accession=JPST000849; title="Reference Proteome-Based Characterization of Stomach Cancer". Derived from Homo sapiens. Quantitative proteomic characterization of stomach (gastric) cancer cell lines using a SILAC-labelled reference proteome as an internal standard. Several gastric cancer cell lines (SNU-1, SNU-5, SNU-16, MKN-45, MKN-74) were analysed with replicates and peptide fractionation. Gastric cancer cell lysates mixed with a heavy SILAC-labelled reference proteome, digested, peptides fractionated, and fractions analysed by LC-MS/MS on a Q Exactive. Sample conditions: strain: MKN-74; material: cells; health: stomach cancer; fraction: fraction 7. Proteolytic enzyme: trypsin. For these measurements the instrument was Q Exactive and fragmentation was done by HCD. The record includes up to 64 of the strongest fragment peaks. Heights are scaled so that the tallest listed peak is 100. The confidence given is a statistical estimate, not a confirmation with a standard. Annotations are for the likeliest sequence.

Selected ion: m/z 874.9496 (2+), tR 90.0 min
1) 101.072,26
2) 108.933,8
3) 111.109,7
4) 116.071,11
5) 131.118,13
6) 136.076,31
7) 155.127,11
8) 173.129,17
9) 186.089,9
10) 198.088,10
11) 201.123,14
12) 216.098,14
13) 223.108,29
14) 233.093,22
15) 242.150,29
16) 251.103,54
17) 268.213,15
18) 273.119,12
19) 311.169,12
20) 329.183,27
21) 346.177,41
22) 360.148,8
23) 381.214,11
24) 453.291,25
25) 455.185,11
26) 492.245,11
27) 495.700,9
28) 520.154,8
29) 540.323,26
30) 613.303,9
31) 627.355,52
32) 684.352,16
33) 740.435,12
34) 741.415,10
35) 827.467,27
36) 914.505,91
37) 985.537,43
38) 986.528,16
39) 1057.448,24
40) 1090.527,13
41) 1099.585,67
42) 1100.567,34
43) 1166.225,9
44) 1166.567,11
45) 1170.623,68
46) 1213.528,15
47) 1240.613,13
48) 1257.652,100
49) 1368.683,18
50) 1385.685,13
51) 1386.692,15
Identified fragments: 155.127 -> y1, 268.213 -> y2, 453.291 -> y4, 540.323 -> y5, 627.355 -> y6, 740.435 -> y7, 827.467 -> y8, 914.505 -> y9, 985.537 -> y10, 1099.585 -> y11, 1170.623 -> y12, 1257.652 -> y13, 251.103 -> b2, 492.245 -> b4, 1240.613 -> y13-NH3, 1368.683 -> y14-NH3, 684.352 -> y14-H2O^2+, 233.093 -> b2-H2O, 346.177 -> b3-H2O, 223.108 -> a2, 173.129 -> int(SL-CO), 186.089 -> int(AN), 198.088 -> int(QS-H2O), 201.123 -> int(SL), 216.098 -> int(QS), 242.150 -> int(LQ), 273.119 -> int(SAN), 311.169 -> int(SLQ-H2O), 329.183 -> int(SLQ), 101.072 -> Q immonium, 136.076 -> Y immonium
Peptide call: YSLQSANASSLSSGQLK[Label:13C(6)15N(2)], probability 99%
Modifications: a heavy SILAC label on K17 | Molecular formula: C67[13C]6H121N19[15N]2O28 | Theoretical neutral mass: 1747.8832 Da | Precursor mass error: +0.8 ppm | Bond coverage: 13 of 16 | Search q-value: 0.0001 | Protein's organism: Homo sapiens | Neutral mass: 1747.885 Da